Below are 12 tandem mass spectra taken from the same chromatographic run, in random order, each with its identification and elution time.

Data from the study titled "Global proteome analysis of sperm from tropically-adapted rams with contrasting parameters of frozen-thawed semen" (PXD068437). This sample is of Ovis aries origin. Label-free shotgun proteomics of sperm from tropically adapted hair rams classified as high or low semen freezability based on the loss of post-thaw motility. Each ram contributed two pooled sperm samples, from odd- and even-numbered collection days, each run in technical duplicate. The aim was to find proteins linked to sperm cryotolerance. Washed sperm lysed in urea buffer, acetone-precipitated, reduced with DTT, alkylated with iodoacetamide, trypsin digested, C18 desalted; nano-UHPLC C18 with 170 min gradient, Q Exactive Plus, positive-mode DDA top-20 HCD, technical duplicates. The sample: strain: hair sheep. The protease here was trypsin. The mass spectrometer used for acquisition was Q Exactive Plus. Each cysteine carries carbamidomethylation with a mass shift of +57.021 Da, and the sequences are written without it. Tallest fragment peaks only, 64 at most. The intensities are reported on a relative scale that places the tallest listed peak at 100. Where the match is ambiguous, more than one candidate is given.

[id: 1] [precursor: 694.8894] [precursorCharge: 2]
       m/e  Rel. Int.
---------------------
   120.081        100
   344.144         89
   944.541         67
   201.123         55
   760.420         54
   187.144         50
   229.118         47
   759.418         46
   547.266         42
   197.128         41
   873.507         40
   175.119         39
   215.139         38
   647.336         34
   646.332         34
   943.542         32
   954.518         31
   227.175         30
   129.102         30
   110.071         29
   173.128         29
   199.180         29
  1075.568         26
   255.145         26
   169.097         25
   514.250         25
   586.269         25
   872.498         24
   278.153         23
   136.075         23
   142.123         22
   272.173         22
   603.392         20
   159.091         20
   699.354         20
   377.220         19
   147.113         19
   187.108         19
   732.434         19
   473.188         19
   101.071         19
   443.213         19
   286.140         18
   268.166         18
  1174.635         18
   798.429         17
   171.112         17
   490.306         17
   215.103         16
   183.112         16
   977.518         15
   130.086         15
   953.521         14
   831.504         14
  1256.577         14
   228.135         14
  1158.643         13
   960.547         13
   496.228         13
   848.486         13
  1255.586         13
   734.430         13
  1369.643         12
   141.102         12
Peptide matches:
1. ITVDEVELLVMK - 99%
Peak annotations:
129.102  y1-18
130.086  y1-17
147.113  y1
187.144  a2
197.128  b2-18
215.139  b2
278.153  y2
377.220  y3
490.306  y4
603.392  y5
732.434  y6
831.504  y7
960.547  y8
1075.568  y9
1174.635  y10
Retention time: 86.3 min

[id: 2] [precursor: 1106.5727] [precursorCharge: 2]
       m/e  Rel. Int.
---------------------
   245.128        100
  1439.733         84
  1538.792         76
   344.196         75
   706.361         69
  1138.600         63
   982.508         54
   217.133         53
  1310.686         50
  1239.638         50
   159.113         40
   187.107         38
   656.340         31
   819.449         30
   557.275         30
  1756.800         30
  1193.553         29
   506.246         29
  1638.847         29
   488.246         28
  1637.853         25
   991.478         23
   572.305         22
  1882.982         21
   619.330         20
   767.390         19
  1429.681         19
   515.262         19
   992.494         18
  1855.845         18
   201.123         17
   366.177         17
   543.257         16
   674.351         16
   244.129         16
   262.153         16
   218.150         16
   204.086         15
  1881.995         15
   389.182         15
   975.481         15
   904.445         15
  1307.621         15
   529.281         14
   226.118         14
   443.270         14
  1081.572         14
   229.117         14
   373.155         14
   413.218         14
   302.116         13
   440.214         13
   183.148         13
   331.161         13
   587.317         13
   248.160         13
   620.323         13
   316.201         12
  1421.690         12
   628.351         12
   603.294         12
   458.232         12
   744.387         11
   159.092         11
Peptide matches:
1. SVGSPFVVEATGVYLSLEETK - 99%
Peak annotations:
159.113  a2
187.107  b2
201.123  LS internal
217.133  PF-28 internal
226.118  b3-18
229.117  VE internal
244.129  b3
245.128  PF internal
248.160  y2
331.161  b4
344.196  PFV internal
389.182  GSPF internal
506.246  y4
557.275  b6-18
572.305  PFVVE internal
619.330  y5
620.323  y11^2
656.340  b7-18
674.351  b7
706.361  y6
819.449  y7
982.508  y8
1081.572  y9
1138.600  y10
1239.638  y11
1310.686  y12
1439.733  y13
1538.792  y14
1637.853  y15
1638.847  y15+i
1881.995  y17
Likely interfering peptide: GPM(ox)AGILAYTEDEVVSTDFLSDSHSSIFDAK, charge 3, m/z 1106.85; its peaks: y2 218.150, b3 302.116, b4 373.155, b6 543.257, y7 767.390, y9 991.478, y16 1756.800
Retention time: 103.4 min

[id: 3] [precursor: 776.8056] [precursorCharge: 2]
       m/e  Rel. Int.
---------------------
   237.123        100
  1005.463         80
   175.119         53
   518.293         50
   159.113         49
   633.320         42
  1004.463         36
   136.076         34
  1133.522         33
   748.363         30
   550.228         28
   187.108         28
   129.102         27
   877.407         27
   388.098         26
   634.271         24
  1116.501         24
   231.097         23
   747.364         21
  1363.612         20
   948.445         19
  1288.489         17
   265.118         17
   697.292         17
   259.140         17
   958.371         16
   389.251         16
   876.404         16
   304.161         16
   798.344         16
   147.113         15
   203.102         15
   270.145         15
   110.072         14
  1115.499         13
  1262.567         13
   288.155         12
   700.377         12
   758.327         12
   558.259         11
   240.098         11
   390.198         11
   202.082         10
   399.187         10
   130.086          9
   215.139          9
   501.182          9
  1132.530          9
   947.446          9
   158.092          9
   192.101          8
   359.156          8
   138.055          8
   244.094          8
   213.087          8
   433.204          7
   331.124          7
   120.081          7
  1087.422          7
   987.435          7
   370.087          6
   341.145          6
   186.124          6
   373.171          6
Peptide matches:
1. TYSNECTFCNEK - 99%
Peak annotations:
120.081  Imm-F
129.102  y1-18
130.086  y1-17
136.076  Imm-Y
147.113  y1
237.123  a2
265.118  b2
331.124  SNE internal
373.171  y3-17
390.198  y3
550.228  y4
697.292  y5
798.344  y6
958.371  y7
1087.422  y8
1288.489  y10
Retention time: 29.9 min

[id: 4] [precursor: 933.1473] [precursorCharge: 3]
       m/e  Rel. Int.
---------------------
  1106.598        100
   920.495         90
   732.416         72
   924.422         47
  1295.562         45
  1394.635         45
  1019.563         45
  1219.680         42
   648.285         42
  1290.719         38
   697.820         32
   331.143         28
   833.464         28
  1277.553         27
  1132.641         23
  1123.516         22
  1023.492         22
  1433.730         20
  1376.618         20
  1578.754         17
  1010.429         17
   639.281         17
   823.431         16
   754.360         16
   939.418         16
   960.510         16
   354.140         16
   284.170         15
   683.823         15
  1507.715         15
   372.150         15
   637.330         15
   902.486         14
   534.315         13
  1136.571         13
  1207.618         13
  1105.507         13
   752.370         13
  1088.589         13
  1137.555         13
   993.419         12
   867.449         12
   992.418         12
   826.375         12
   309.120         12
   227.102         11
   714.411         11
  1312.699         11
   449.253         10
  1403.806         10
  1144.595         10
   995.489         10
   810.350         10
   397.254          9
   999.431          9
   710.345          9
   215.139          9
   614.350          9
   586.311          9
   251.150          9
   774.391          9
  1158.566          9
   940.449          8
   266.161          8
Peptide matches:
1. EGANPGFHEAIGDVLALSVSTPTHLHK - 99%
Peak annotations:
251.150  HL internal
266.161  y2-18
284.170  y2
354.140  b4-18
372.150  b4
397.254  y3
449.253  PTHL internal
534.315  y4
586.311  PTHLH internal
639.281  b13-18^2
648.285  b13^2
697.820  b14^2
714.411  y6-18
732.416  y6
754.360  b15^2
810.350  b8
833.464  y7
902.486  y8-18
920.495  y8
992.418  b10-18
993.419  b10-18+i
1010.429  b10
1019.563  y9
1088.589  y10-18
1105.507  b11-18
1106.598  y10
1123.516  b11
1219.680  y11
1277.553  b13-18
1290.719  y12
1295.562  b13
1376.618  b14-18
1394.635  b14
1403.806  y13
1507.715  b15
1578.754  b16
Retention time: 76.4 min

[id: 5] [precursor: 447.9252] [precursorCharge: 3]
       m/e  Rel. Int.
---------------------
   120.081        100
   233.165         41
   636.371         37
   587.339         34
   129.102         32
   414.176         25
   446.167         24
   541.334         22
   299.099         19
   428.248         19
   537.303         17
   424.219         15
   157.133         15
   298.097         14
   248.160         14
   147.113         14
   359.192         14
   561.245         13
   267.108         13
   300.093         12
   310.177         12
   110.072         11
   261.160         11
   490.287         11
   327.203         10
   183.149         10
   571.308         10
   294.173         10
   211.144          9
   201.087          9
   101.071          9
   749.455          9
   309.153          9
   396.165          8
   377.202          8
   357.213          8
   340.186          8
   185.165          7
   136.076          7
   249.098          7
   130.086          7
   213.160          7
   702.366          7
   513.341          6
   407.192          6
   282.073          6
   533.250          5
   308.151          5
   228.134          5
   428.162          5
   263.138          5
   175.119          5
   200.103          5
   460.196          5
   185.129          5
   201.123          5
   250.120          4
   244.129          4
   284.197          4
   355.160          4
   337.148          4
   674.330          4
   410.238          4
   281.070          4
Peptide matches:
1. ALKDIVDPLETK - 99%
Peak annotations:
129.102  y1-18
130.086  y1-17
147.113  y1
157.133  a2
185.129  b2
248.160  y2
294.173  y5^2
340.186  PLE internal
357.213  LKD internal
359.192  y3-18
377.202  y3
410.238  b4-18
428.248  b4
490.287  y4
513.341  a5
541.334  b5
587.339  y5
702.366  y6
Retention time: 44.0 min

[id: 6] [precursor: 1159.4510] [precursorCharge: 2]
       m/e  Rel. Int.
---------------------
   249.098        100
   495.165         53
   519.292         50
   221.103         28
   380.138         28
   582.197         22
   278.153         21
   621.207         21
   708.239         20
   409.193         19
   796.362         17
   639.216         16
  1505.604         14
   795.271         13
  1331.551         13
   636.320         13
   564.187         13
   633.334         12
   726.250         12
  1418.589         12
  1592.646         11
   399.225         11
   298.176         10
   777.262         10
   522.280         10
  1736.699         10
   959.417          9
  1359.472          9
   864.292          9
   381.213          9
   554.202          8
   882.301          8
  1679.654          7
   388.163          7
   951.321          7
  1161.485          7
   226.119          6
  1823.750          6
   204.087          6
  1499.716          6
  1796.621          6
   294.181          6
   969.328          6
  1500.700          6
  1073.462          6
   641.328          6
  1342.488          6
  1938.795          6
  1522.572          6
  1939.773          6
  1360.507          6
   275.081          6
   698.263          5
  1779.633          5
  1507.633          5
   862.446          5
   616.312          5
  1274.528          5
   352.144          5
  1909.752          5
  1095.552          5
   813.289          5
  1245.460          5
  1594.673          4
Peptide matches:
1. (pyro)-QHMDSGSSSSGNSNYCNLMMK - 99%
Peak annotations:
221.103  a2
249.098  b2
275.081  CN internal
278.153  y2
352.144  a3
380.138  b3
388.163  CNL internal
409.193  y3
495.165  b4
522.280  y4
554.202  a5
564.187  b5-18
582.197  b5
621.207  b6-18
636.320  y5
639.216  b6
708.239  b7-18
726.250  b7
795.271  b8-18
796.362  y6
813.289  b8
882.301  b9-18
959.417  y7
969.328  b10-18
1073.462  y8
1245.460  b13
1274.528  y10
1331.551  y11
1359.472  b14
1418.589  y12
1505.604  y13
1522.572  b15
1592.646  y14
1679.654  y15
1736.699  y16
1796.621  b17
1823.750  y17
1938.795  y18
Retention time: 39.6 min

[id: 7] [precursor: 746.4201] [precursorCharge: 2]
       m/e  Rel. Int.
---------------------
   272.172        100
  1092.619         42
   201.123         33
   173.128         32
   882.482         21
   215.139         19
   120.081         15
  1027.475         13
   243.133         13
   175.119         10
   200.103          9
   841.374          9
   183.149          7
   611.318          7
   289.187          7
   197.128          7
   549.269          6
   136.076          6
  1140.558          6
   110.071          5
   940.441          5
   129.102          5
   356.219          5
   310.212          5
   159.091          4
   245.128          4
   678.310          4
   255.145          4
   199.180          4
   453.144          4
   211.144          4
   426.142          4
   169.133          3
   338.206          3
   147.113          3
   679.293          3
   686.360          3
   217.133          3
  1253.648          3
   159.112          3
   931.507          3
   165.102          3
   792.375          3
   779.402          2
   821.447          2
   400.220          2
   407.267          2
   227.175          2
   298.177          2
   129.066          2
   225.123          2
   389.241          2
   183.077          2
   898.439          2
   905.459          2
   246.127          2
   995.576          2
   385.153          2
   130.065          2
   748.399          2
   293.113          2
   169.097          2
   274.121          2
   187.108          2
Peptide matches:
1. SLAQPLPVLWDPR - 99%
Peak annotations:
159.091  Imm-W
169.133  PV-28 internal
173.128  a2
175.119  y1
183.149  PL-28 internal
197.128  PV internal
200.103  AQ internal
201.123  b2
211.144  PL internal
255.145  y2-17
272.172  y2
310.212  LPV internal
400.220  b4
407.267  PLPV internal
611.318  PVLWD internal
686.360  y5
882.482  y7
995.576  y8
1092.619  y9
Retention time: 74.3 min

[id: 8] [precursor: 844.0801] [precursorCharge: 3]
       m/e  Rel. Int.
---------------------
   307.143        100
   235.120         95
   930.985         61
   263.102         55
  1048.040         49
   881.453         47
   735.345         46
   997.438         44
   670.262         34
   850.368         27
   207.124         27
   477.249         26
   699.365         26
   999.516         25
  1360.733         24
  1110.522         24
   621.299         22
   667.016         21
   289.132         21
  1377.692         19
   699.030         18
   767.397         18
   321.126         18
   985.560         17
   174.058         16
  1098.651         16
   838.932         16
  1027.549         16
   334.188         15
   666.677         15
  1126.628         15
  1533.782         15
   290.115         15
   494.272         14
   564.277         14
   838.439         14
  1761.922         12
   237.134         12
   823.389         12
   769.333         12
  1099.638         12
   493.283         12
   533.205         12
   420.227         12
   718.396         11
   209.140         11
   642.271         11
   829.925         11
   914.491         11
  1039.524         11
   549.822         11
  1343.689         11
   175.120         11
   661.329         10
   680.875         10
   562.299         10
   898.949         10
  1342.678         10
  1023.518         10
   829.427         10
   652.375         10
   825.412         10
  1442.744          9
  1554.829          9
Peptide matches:
1. (ac)-MFDPHVLDRPAVIFDNGSGLCK - 99%
Peak annotations:
174.058  b1
207.124  PH-28 internal
209.140  HV-28 internal
235.120  PH internal
237.134  HV internal
263.102  FD internal
289.132  y2-18
290.115  y2-17
307.143  y2
321.126  b2
334.188  PHV internal
420.227  y3
477.249  y4
533.205  b4
562.299  PHVLD internal
564.277  y5
621.299  y6
642.271  a5
661.329  b11^2
670.262  b5
699.030  y19^3
699.365  y19^3+i
718.396  PHVLDR internal
735.345  y7
767.397  b13^2
769.333  b6
850.368  y8
881.453  y16^2
930.985  y17^2
997.438  b8
999.516  y18^2
1039.524  y19-17^2
1048.040  y19^2
1110.522  y10
1377.692  y13
1533.782  b13
Retention time: 89.4 min

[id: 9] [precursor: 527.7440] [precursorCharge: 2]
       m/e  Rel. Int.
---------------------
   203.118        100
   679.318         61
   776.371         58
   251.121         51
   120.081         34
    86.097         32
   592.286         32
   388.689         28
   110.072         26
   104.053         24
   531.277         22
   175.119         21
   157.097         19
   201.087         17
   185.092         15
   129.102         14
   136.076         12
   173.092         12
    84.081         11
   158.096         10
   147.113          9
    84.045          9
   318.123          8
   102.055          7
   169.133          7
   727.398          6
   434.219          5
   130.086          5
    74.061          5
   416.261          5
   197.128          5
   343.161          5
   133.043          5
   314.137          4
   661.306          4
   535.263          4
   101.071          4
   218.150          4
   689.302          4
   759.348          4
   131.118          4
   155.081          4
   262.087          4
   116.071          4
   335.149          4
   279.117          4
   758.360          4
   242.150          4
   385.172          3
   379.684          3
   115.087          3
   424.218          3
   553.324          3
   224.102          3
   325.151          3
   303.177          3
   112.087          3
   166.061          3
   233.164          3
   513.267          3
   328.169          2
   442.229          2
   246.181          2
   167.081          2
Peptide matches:
1. FMPSGTVCR - 99%
Peak annotations:
74.061  Imm-T
104.053  Imm-M
112.087  Imm-R-17
120.081  Imm-F
133.043  Imm-C(cam)
157.097  PS-28 internal
167.081  PS-18 internal
175.119  y1
185.092  PS internal
251.121  a2
279.117  b2
318.123  y2-17
335.149  y2
343.161  PSGT internal
379.684  y7-18^2
388.689  y7^2
434.219  y3
442.229  PSGTV internal
535.263  y4
592.286  y5
661.306  y6-18
679.318  y6
758.360  y7-18
759.348  y7-17
776.371  y7
Retention time: 30.3 min

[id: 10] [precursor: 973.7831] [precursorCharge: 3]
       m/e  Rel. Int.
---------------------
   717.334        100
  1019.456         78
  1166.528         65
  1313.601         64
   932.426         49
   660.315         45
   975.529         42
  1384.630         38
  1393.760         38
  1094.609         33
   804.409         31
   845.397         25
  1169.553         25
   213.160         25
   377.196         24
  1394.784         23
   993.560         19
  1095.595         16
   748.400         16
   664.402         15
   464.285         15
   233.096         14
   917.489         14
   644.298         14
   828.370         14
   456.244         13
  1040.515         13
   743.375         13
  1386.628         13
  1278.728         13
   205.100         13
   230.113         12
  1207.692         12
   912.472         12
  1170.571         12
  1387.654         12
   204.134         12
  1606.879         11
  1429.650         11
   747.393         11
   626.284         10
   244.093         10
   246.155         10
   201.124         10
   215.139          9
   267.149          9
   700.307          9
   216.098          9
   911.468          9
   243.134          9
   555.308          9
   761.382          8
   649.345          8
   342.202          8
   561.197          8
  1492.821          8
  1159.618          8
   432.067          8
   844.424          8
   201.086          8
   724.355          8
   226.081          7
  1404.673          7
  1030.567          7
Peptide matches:
1. TMTQSLVTLAEDNMAFFSSQGPGEMAR - 99%
Peak annotations:
201.086  AE internal
201.124  SL internal
205.100  a2
213.160  LV internal
215.139  TL internal
216.098  QS internal
230.113  TQ internal
233.096  b2
246.155  y2
377.196  y3
644.298  b6-18
660.315  y6
700.307  y7-17
717.334  y7
743.375  b7-18
761.382  b7
828.370  y8-17
844.424  b8-18
845.397  y8
932.426  y9
975.529  b9
1019.456  y10
1166.528  y11
1313.601  y12
1384.630  y13
1387.654  b13-17
1404.673  b13
Retention time: 123.6 min

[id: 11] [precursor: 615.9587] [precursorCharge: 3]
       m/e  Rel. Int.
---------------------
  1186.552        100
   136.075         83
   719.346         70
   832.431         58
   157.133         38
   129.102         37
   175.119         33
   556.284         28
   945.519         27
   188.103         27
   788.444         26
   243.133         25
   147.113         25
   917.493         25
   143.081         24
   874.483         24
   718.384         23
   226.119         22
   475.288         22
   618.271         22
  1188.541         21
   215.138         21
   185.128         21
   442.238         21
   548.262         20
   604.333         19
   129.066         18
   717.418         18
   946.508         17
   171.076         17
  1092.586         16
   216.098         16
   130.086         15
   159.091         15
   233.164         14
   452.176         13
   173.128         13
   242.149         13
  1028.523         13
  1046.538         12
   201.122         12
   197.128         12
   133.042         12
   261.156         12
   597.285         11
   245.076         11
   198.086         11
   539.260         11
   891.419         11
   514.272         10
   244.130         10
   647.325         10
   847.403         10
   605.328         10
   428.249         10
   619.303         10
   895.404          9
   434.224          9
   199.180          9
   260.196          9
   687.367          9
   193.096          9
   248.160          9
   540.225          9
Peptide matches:
1. NTYGTGCFLLYNTGHK - 99%
Peak annotations:
129.102  y1-18
130.086  y1-17
133.042  Imm-C(cam)
136.075  Imm-Y
147.113  y1
188.103  a2
198.086  b2-18
216.098  b2
442.238  y4
539.260  y5-17
556.284  y5
719.346  y6
832.431  y7
945.519  y8
1092.586  y9
Retention time: 45.8 min

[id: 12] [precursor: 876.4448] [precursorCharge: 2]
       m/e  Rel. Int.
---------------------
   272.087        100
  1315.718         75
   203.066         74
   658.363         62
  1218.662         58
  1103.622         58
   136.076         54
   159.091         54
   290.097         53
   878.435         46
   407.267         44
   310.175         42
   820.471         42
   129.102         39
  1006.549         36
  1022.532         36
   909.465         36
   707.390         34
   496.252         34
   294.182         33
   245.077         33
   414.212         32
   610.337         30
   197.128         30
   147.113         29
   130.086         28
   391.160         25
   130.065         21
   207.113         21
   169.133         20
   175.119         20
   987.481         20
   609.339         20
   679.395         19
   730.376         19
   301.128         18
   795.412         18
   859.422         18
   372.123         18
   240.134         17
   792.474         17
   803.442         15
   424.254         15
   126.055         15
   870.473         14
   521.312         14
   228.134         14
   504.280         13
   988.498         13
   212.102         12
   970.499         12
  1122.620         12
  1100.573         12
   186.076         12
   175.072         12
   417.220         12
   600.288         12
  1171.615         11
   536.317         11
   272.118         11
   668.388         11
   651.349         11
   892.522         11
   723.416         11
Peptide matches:
1. SDSFPPVINWLWYK - 99%
Peak annotations:
129.102  y1-18
130.086  y1-17
136.076  Imm-Y
147.113  y1
159.091  Imm-W
169.133  PV-28 internal
175.072  a2
197.128  PV internal
203.066  b2
228.134  IN internal
272.087  b3-18
290.097  b3
294.182  PPV internal
301.128  NW internal
310.175  y2
407.267  PPVI internal
414.212  INW internal
424.254  PVIN internal
496.252  y3
600.288  NWLW internal
609.339  y4
610.337  PVINW internal
658.363  y10^2
707.390  PPVINW internal
723.416  PVINWL internal
795.412  y5
909.465  y6
1022.532  y7
1218.662  y9
1315.718  y10
Retention time: 110.1 min